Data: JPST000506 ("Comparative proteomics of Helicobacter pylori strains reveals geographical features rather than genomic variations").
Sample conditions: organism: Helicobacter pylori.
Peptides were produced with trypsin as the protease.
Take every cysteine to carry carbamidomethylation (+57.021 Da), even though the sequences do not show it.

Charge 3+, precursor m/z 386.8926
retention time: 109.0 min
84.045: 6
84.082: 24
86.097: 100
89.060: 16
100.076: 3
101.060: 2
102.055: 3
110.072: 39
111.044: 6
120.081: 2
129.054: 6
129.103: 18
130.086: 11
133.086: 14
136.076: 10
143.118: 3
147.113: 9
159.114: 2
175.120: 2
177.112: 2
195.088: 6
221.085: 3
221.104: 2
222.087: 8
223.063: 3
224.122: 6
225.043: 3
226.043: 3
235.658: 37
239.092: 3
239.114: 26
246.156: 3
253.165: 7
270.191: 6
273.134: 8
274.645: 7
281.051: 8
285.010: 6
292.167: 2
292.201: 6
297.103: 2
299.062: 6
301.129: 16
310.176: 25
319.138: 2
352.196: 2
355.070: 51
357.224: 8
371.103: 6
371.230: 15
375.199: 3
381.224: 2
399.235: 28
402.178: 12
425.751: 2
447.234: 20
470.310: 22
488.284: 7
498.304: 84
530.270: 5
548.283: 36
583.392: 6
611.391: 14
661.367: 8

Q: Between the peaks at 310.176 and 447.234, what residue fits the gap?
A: gap=137.058; residue=histidine (H); residue mass=137.059

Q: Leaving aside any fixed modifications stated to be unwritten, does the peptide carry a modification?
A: Nope.

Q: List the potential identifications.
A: LREVITHYK, 99%

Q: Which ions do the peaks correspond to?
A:
immonium E-H2O	84.045
immonium K-NH3	84.082
immonium L/I	86.097
immonium E	102.055
immonium H	110.072
y(1)-H2O	129.103
y(1)-NH3	130.086
immonium Y	136.076
y(1)	147.113
internal TH-H2O	221.104
y(3)^2	224.122
internal TH	239.114
b(2)-NH3	253.165
b(2)	270.191
internal HY-CO	273.134
y(4)^2	274.645
y(2)-H2O	292.167
internal HY	301.129
y(2)	310.176
internal ITH	352.196
b(3)	399.235
internal THY	402.178
y(3)	447.234
a(4)	470.310
b(4)	498.304
y(4)-H2O	530.270
y(4)	548.283
a(5)	583.392
b(5)	611.391
y(5)	661.367

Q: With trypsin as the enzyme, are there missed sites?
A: The enzyme failed to cut after R2, giving a count of 1.

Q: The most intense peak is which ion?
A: At m/z 86.097: immonium L/I, corresponding to the immonium ion of leucine or isoleucine.

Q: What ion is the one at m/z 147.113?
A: Ion: y(1). m/z: 147.113. Corresponds to the last residue (K), charge 1+.